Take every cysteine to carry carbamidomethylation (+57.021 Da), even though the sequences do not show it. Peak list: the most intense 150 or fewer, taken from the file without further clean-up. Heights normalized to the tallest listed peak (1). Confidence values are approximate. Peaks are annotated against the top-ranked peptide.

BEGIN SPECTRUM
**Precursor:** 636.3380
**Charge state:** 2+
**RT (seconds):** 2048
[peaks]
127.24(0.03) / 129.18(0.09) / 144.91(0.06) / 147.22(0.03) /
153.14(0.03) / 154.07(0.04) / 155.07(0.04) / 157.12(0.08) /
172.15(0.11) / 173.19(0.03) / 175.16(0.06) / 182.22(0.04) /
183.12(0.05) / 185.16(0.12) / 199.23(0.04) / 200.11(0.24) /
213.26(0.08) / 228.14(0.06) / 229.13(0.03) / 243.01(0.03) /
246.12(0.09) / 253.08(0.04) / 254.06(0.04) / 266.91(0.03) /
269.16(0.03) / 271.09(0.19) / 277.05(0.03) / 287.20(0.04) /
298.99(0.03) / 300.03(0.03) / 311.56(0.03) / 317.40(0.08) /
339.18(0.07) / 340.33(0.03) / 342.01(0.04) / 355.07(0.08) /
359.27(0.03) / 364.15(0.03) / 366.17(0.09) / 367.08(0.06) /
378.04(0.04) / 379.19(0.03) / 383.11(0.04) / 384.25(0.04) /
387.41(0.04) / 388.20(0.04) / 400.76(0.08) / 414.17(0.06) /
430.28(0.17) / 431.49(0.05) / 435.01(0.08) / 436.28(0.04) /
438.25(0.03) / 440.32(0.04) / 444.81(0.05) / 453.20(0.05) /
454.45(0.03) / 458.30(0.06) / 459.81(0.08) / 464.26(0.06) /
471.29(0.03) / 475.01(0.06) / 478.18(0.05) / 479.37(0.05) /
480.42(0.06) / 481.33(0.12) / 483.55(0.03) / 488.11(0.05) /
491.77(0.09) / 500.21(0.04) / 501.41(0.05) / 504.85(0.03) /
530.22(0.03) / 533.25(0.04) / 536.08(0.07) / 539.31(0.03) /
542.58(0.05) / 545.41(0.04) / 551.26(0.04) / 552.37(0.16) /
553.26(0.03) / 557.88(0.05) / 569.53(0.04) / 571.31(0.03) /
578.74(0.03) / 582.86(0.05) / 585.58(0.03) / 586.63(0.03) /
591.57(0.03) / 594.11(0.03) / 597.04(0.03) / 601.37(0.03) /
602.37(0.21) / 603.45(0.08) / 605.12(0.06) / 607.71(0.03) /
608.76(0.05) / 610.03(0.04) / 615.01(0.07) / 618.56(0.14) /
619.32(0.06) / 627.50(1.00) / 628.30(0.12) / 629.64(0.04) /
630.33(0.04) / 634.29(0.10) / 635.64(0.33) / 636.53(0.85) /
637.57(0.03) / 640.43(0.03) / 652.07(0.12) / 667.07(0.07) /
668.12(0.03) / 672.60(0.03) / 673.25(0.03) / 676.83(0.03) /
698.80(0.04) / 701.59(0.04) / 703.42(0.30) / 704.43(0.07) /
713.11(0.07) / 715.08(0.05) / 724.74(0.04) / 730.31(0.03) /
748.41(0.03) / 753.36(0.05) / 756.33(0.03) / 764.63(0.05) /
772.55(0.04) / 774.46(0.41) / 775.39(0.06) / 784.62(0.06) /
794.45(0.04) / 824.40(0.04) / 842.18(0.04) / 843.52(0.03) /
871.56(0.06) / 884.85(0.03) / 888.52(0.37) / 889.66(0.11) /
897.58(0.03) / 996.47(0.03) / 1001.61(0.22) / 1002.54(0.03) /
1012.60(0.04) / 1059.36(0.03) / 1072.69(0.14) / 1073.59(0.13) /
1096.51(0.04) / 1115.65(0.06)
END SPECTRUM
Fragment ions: {"157.12": "y1-H2O+", "172.15": "a2+", "175.16": "y1+", "182.22": "b2-H2O+", "183.12": "b2-NH3+", "200.11": "b2+", "228.14": "y2-H2O+", "246.12": "y2+", "271.09": "b3+", "359.27": "y3+", "366.17": "b4-H2O+", "430.28": "y4+", "481.33": "b5-NH3+", "545.41": "y5+", "552.37": "b6-NH3+", "553.26": "b6-NH3+ 13C", "602.37": "y6+", "603.45": "y6+ 13C", "627.50": "parent-H2O++", "703.42": "y7+", "704.43": "y7+ 13C", "774.46": "y8+", "775.39": "y8+ 13C", "824.40": "b9-H2O+", "888.52": "y9+", "889.66": "y9+ 13C", "1001.61": "y10+", "1002.54": "y10+ 13C", "1072.69": "y11+"}
Rank 1: QAALNATGDAIAR (confidence 99%)
PTMs: none; Formula: C52H90N18O19; Share of listed intensity explained: 40%; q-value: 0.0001; Residues the ladder does not order: Q1-A2

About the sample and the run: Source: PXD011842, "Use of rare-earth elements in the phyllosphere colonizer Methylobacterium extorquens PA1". Taxon: Methylorubrum extorquens PA1. Sample details: strain: PA1; material: bacterial cells; setting: in planta (Arabidopsis thaliana phyllosphere). Proteins were digested with trypsin. The mass spectrometer used was Orbitrap Fusion, with HCD as the fragmentation method. MS2 resolution: low (0.5 m/z tolerance).